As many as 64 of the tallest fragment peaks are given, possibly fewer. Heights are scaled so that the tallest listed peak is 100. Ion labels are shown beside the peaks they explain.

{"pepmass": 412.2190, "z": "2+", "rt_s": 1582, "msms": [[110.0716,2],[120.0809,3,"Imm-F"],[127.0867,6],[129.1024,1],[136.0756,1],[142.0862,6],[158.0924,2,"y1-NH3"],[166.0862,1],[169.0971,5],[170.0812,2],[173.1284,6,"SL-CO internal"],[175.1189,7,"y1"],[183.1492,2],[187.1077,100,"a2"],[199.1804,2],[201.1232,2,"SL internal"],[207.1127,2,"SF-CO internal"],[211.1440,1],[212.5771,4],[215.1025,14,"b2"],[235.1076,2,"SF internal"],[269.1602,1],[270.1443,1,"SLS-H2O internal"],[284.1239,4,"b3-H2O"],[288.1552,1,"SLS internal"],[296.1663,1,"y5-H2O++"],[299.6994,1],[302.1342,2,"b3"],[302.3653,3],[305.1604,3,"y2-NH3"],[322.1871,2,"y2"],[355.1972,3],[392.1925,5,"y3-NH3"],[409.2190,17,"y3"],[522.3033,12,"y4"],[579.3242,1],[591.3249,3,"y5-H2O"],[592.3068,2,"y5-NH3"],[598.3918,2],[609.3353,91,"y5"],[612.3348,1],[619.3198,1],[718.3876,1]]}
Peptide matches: {"DVSLSFR": "firm, 99%"}
Formula: C36H58N10O12; Monoisotopic mass: 822.4236 Da; Mass error: -0.1 ppm; Explained intensity: 86%; Precursor neutral mass: 822.423 Da; Order not fixed by the main ion series: D1-V2

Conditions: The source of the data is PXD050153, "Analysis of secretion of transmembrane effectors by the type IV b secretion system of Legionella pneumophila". Source species: Legionella pneumophila. The proteins had been digested by trypsin. Which instrument and fragmentation? Q Exactive and HCD.